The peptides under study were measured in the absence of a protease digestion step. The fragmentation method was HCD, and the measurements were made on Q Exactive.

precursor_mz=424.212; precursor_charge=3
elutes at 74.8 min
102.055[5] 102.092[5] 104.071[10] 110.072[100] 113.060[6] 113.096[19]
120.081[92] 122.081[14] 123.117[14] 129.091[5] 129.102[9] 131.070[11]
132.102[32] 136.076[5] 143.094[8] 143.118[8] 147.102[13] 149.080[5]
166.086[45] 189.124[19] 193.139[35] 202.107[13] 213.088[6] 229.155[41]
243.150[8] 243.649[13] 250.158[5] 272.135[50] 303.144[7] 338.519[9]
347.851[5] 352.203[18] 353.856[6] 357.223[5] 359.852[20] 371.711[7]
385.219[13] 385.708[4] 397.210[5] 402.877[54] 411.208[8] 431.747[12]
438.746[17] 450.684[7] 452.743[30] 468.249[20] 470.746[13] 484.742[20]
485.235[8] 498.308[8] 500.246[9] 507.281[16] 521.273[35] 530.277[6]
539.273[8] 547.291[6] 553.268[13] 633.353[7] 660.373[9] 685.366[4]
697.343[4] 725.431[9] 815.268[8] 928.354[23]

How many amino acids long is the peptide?
It contains 9 residues.

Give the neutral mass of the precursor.
With 1.00728 as the proton mass, (m/z − 1.00728) × 3 = 1269.614 Da.

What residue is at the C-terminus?
That is phenylalanine (F).

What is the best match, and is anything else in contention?
1. RDVRM(ox)FFHF, high

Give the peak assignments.
Imm-H	110.072
Imm-F	120.081
y1	166.086
b2	272.135
y2	303.144
p-CH4SO 3+	402.877
b6 2+	411.208
y7-CH4SO 2+	468.249
b7 2+	484.742
y7 2+	500.246
b8 2+	553.268